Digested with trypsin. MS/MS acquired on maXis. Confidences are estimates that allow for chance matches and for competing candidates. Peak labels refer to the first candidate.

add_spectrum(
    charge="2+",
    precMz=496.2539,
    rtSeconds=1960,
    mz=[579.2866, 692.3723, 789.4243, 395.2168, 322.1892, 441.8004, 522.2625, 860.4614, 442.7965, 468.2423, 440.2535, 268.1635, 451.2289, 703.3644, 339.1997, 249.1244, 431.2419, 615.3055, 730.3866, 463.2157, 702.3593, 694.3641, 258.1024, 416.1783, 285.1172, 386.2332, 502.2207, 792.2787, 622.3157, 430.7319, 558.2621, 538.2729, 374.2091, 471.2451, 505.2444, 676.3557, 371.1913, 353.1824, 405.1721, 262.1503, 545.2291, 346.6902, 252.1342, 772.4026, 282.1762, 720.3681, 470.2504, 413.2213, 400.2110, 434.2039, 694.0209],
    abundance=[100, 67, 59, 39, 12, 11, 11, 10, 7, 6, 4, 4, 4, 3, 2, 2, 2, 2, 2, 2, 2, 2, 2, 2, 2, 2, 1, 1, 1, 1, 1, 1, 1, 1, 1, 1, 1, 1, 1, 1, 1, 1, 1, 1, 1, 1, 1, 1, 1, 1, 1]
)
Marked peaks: y2 = 322.1892, y3 = 451.2289, y4 = 522.2625, y5 = 579.2866, y6 = 692.3723, y6^2 = 346.6902, y7 = 789.4243, y7^2 = 395.2168, y8 = 860.4614, y8^2 = 430.7319, b4 = 413.2213, y3-NH3 = 434.2039, y4-NH3 = 505.2444, y7-NH3 = 772.4026, int. PLG = 268.1635, int. APLG = 339.1997, int. LGAE = 371.1913, int. PLGAE = 468.2423
Rank 1: MAPLGAEFR
Conf.: 0.99
PTMs: none; Chemical formula: C44H70N12O12S; Monoisotopic mass: 990.4957 Da; Precursor mass error: -2.5 ppm; Matched intensity: 83%; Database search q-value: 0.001